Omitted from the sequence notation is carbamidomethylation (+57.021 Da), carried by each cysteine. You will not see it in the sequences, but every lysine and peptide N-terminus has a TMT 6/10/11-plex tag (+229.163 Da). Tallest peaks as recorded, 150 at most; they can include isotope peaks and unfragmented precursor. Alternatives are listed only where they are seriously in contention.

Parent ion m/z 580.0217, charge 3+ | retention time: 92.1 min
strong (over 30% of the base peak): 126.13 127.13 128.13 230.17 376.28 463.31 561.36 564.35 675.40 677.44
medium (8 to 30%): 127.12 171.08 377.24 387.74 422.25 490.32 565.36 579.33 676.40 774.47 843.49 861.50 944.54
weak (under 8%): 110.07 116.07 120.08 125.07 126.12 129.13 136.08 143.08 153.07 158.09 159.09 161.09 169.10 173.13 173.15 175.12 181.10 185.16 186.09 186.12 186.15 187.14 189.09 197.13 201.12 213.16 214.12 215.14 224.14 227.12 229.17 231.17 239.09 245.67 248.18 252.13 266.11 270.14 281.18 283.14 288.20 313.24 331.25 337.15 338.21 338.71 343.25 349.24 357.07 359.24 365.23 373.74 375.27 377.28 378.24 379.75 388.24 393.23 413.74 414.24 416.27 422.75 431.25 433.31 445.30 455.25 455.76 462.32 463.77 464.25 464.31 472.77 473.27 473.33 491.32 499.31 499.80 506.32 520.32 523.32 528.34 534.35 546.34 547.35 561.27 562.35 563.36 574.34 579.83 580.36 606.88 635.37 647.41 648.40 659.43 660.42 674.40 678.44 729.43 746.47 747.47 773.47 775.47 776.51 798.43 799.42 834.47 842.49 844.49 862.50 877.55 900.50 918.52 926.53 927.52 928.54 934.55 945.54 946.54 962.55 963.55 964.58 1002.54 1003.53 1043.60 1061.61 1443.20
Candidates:
  FLANVSTVLTSK - 0.99
Modifications: only the fixed ones
Precursor error: -0.5 ppm
Intensity explained: 76%
Cleavages seen: 11 of 11
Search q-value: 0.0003
Residues the ladder does not order: none
Peak annotations:
120.08: imm. F
126.12: reporter ion
126.13: reporter ion
127.12: reporter ion
127.13: reporter ion
128.13: reporter ion
129.13: reporter ion
158.09: int(AN-CO)
161.09: int(ST-CO)
171.08: int(ST-H2O)
173.13: int(TV-CO)
185.16: int(VL-CO)
186.09: int(AN)
186.12: int(NV-CO)
187.14: int(LT-CO)
189.09: int(ST)
197.13: int(LT-H2O)
201.12: int(TV)
213.16: int(VL)
214.12: int(NV)
215.14: int(LT)
230.17: tag ion
231.17: tag ion 13C
349.24: a1
376.28: y1
377.24: b1
377.28: y1 13C
378.24: b1 13C
379.75: y5-H2O(2+)
445.30: y2-H2O
463.31: y2
464.31: y2 13C
490.32: b2
491.32: b2 13C
546.34: y3-H2O
561.36: b3
564.35: y3
565.36: y3 13C
574.34: precursor-NH3(3+)
647.41: a4
648.40: a4 13C
659.43: y4-H2O
675.40: b4
676.40: b4 13C
677.44: y4
678.44: y4 13C
746.47: a5
747.47: a5 13C
774.47: b5
775.47: b5 13C
776.51: y5
843.49: b6-H2O
861.50: b6
862.50: b6 13C
877.55: y6
934.55: a7
944.54: b7-H2O
945.54: b7-H2O 13C
946.54: b7-H2O 13C2
962.55: b7
963.55: b7 13C
964.58: y7
1061.61: b8

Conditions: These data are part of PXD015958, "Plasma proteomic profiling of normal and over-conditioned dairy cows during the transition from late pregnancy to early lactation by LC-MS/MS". Species of origin: Bos taurus. Sample details: strain: Holstein; material: blood plasma. The protease used was trypsin. Mass spectrometer: Q Exactive Plus.